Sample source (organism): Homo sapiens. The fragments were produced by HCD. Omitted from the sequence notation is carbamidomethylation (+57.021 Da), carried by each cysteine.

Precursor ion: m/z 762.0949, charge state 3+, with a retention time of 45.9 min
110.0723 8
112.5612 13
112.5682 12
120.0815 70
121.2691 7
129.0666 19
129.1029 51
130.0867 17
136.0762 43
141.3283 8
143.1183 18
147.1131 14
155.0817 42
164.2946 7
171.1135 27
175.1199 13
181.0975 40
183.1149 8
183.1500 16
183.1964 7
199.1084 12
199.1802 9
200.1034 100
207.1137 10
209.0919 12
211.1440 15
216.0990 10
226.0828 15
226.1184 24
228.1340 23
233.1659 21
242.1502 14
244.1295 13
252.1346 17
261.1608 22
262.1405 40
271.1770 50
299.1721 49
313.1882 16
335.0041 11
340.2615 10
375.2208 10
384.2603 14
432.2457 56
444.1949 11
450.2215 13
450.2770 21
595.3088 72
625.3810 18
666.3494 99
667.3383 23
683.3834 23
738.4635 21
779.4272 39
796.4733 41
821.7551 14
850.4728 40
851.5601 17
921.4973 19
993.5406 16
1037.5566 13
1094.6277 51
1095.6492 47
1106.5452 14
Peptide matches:
1. (+43.01)-LNVLRVINEPTAAALAYGLDK (99%)
Molecular formula: C102H170N28O31 | Calculated mass: 2283.2587 Da | Share of listed intensity explained: 37% | Bond coverage: 12 of 20 | Species: Homo sapiens | Measured neutral mass: 2283.263 Da | Residues whose order the peaks leave open: L1-V6, N8-E9, P10-A12
Fragment ions: a1 = 129.1029; y1-NH3 = 130.0867; imm Y = 136.0762; y1 = 147.1131; y2-H2O = 244.1295; y2 = 262.1405; y3 = 375.2208; y4 = 432.2457; y5 = 595.3088; y6 = 666.3494; b6 = 738.4635; y7 = 779.4272; y8 = 850.4728; b7 = 851.5601; y9 = 921.4973; b9 = 1094.6277